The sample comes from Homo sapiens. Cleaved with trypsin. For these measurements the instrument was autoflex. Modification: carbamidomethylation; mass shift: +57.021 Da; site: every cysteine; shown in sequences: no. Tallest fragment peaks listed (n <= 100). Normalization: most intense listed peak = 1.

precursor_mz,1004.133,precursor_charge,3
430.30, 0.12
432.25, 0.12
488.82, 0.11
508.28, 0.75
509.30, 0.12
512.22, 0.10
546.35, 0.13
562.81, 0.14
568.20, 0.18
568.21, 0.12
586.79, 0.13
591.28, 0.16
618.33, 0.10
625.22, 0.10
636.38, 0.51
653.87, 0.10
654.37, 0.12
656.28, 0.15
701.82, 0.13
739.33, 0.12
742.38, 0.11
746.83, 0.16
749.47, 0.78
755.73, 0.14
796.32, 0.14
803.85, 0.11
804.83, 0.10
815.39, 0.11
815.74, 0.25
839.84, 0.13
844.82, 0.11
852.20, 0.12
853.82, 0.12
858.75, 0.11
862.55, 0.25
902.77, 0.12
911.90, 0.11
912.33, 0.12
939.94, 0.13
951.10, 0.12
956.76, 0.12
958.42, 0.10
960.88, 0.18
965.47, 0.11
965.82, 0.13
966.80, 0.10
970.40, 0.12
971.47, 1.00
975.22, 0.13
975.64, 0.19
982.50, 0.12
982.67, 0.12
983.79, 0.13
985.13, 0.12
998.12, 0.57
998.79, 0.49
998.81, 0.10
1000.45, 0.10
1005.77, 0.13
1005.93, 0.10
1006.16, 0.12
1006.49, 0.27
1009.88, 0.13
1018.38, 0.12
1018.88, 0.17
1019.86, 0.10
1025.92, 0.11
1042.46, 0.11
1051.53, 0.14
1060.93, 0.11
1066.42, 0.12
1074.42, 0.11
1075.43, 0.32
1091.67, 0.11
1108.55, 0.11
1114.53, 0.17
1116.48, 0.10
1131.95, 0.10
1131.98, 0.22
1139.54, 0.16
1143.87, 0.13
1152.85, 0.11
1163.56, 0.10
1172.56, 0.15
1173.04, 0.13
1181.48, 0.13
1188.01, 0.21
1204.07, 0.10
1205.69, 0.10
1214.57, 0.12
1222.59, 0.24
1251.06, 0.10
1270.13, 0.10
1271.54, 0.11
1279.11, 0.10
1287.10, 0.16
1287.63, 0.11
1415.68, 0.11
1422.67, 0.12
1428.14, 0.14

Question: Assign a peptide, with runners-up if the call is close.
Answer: GSYMEVEDNRS(+79.97)QVETDDLILKPGVVH, probable or GSYMEVEDNRSQVET(+79.97)DDLILKPGVVH, outside chance

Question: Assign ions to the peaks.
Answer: 971.47 precursor-H3PO4+++ | 749.47 y7 | 508.28 y5 | 998.12 precursor-H2O+++ | 636.38 y6 | 862.55 y8 | 1188.01 b20++ | 975.64 y9 | 960.88 b16++ | 1018.88 b17++ iso1 | 1172.56 y20++ | 1428.14 b25++ | 796.32 b7 | 1009.88 b17-NH3++ | 1181.48 b10 | 654.37 y12++ iso1 | 1066.42 b18-NH3++ | 739.33 b13-H3PO4++ | 985.13 y25+++ | 1018.38 b17++ | 568.21 b5 | 803.85 b14-H3PO4++ | 1025.92 b18-H3PO4++ | 1205.69 y11 | 1163.56 y20-H2O++ | 653.87 y12++